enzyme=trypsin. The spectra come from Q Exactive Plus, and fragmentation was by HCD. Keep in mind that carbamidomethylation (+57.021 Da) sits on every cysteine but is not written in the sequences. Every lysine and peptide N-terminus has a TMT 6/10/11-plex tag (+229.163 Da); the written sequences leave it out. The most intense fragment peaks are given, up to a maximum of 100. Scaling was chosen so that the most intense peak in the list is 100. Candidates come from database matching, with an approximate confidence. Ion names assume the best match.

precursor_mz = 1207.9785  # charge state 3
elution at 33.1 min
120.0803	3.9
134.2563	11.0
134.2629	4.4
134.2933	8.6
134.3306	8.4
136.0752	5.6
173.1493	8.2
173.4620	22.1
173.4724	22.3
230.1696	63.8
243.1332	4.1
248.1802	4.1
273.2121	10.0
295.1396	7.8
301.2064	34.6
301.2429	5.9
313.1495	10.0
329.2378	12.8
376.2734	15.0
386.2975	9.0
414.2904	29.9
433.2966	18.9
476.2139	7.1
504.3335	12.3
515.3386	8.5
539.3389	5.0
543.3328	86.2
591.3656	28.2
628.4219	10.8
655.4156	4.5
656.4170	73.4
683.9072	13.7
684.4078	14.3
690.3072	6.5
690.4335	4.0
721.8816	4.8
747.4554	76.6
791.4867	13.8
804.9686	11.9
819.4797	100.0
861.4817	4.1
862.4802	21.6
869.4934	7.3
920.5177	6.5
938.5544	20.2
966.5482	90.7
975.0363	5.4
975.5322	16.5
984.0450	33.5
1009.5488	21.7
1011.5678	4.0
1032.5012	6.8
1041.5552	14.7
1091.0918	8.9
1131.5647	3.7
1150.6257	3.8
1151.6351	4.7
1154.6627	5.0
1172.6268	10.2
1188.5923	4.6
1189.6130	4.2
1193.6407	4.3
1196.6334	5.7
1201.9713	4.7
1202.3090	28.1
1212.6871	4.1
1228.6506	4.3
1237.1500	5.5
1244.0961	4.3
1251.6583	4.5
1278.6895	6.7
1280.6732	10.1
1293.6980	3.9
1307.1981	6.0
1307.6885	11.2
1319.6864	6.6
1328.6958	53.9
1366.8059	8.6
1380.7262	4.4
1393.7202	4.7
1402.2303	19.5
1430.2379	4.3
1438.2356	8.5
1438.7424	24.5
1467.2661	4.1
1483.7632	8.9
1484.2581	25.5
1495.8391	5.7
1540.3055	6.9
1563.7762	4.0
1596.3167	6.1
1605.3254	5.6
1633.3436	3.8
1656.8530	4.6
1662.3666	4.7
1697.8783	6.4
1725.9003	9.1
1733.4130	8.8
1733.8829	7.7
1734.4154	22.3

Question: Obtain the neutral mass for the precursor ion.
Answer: 3620.914 Da, from (m/z − 1.00728) × 3.

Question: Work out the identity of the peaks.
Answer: 120.0803: imm F, 136.0752: imm Y, 230.1696: whole tag, 243.1332: int IE, 273.2121: a1, 295.1396: int PSQ-18, 301.2064: b1, 313.1495: int PSQ, 376.2734: y1, 386.2975: a2, 414.2904: b2, 433.2966: y2, 476.2139: int PSQY, 504.3335: y3, 515.3386: a3, 543.3328: b3, 591.3656: y4, 628.4219: a4, 656.4170: b4, 683.9072: y9^2, 684.4078: y9^2 isotope, 690.3072: int PSQYVD, 690.4335: y5, 747.4554: y6, 791.4867: a5, 804.9686: y11^2, 819.4797: b5, 862.4802: y7, 869.4934: y12^2, 938.5544: a6, 966.5482: b6, 975.0363: y14-18^2, 975.5322: y14-17^2, 984.0450: y14^2, 1009.5488: y8, 1041.5552: y15^2, 1091.0918: y16^2, 1150.6257: b8, 1151.6351: b8 isotope, 1172.6268: y17^2, 1201.9713: precursor-18^3, 1202.3090: precursor-17^3, 1278.6895: b9, 1307.1981: b18^2, 1307.6885: b18^2 isotope, 1319.6864: y20-18^2, 1328.6958: y20^2, 1366.8059: y9, 1380.7262: b19^2, 1393.7202: y21-17^2, 1402.2303: y21^2, 1438.2356: b20^2, 1438.7424: b20^2 isotope, 1483.7632: y22^2, 1484.2581: y22^2 isotope, 1495.8391: y10, 1540.3055: y23^2, 1596.3167: y24-17^2

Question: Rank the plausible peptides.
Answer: AIEIYFPSQYVDQTELEKFDGVSAGK
Probability correct: 0.99

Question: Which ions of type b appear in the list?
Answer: b1, b2, b3, b4, b5, b6, b8, b9, b18, b19 and b20.

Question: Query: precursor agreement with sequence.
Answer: Error in ppm: -2.4 (calculated m/z 1207.9814).

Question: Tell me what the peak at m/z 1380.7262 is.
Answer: The peak at m/z 1380.7262 is b19^2: the first 19 residues (AIEIYFPSQYVDQTELEKF), charge 2+.

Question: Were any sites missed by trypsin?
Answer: Cleavage was missed after K18, for a total of 1.